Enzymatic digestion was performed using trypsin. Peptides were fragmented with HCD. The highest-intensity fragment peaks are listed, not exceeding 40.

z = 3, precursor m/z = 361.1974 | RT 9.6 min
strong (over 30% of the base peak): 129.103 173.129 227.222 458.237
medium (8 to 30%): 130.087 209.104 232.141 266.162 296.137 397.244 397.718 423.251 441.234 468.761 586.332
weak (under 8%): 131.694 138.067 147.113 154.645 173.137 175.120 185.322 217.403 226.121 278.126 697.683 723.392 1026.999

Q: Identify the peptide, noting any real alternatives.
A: SLSAHKPEGR
Chance of being right: 99%
Competing matches: nothing close

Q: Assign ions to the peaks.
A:
175.120 → y1 +R
232.141 → y2 +G
458.237 → y4 +PE
586.332 → y5 +K
723.392 → y6 +H
397.718 → y7++ +A
441.234 → y8++ +S
173.129 → a2
209.104 → int. AH
266.162 → int. HK
278.126 → int. SAH-H2O
296.137 → int. SAH

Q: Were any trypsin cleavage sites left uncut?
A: Zero.

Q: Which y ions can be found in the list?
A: y1, y2, y4, y5, y6, y7 and y8.